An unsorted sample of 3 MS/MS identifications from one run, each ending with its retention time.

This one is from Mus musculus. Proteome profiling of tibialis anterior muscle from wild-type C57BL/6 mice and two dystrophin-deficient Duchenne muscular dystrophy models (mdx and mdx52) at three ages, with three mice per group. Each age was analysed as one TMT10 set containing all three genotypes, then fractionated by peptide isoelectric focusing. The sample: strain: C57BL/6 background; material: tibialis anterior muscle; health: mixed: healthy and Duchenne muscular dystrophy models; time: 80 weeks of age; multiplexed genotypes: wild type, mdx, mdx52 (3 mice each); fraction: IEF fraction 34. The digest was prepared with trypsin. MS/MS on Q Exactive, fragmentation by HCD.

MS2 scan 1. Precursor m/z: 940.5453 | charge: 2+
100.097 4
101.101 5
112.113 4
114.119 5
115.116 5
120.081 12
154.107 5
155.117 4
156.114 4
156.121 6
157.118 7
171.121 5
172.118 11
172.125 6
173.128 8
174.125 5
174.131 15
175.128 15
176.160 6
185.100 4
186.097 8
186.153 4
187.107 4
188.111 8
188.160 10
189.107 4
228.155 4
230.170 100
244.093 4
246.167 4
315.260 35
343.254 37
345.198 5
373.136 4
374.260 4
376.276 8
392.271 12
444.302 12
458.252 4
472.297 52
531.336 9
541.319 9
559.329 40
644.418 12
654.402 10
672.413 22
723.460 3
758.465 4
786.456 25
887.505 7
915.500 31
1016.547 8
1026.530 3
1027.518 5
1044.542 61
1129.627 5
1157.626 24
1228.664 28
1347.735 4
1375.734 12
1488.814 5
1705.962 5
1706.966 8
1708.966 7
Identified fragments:
376.28	y_1
723.46	y_4
343.25	b_1
472.30	b_2
559.33	b_3
672.41	b_4
786.46	b_5
915.50	b_6
1044.54	b_7
1157.63	b_8
1228.66	b_9
541.32	b_3-H2O
654.40	b_4-H2O
1026.53	b_7-H2O
1027.52	b_7-NH3
315.26	a_1
444.30	a_2
531.34	a_3
644.42	a_4
758.47	a_5
887.51	a_6
1016.55	a_7
1129.63	a_8
244.09	NE internal
373.14	NEE internal
230.17	whole tag
Rank 1: (tmt)-IESLNEELAYLK(tmt)
Certainty: 0.99
tR = 58.1 min

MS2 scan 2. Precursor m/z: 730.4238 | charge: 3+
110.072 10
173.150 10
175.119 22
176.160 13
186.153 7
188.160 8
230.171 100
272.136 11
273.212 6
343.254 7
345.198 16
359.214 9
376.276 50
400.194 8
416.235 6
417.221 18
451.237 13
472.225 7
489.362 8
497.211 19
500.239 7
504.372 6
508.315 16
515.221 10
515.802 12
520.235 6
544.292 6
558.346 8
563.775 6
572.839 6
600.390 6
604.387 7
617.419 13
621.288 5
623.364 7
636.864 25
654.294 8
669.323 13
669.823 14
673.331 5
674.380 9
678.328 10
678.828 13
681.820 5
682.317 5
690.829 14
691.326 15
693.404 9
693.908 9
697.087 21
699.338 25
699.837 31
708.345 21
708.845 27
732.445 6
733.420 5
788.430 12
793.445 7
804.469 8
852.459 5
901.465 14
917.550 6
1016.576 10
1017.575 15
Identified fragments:
376.28	y_1
604.39	y_2
804.47	y_4
917.55	y_5
345.20	b_1
416.24	b_2
544.29	b_3
673.33	b_4
515.80	b_5(2+)
636.86	b_7(2+)
693.40	b_8(2+)
793.45	b_10(2+)
230.17	whole tag
693.91	b_8(2+)+i
Rank 1: (tmt)-DAQEK(tmt)LELAEK(succ)K(tmt)
Certainty: 0.90
tR = 39.1 min

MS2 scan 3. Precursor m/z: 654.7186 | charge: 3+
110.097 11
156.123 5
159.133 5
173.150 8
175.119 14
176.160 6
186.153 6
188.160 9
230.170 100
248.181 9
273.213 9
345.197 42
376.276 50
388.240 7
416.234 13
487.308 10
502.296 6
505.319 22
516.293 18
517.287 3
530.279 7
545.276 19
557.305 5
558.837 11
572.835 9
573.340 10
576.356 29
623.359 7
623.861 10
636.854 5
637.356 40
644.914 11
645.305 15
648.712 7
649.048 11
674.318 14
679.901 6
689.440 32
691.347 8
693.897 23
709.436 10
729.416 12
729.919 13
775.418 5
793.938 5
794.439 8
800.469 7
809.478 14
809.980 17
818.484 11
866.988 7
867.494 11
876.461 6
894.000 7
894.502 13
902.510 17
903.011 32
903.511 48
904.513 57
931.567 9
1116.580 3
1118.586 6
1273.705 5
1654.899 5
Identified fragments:
376.28	y_1
505.32	y_2
576.36	y_3
689.44	y_4
818.48	y_5
931.57	y_6
644.91	y_7(2+)
709.44	y_8(2+)
809.48	y_10(2+)
345.20	b_1
416.23	b_2
545.28	b_3
674.32	b_4
516.29	b_5(2+)
572.84	b_6(2+)
1273.71	b_7
637.36	b_7(2+)
693.90	b_8(2+)
729.42	b_9(2+)
793.94	b_10(2+)
487.31	y_2-H2O
800.47	y_5-H2O
388.24	a_2
517.29	a_3
648.71	parent-H2O(3+)
649.05	parent-NH3(3+)
230.17	whole tag
573.34	b_6(2+)+i
729.92	b_9(2+)+i
794.44	b_10(2+)+i
809.98	y_10(2+)+i
Rank 1: (tmt)-DAQ(deam)EK(tmt)LELAEK(tmt)
Certainty: 0.99
tR = 38.4 min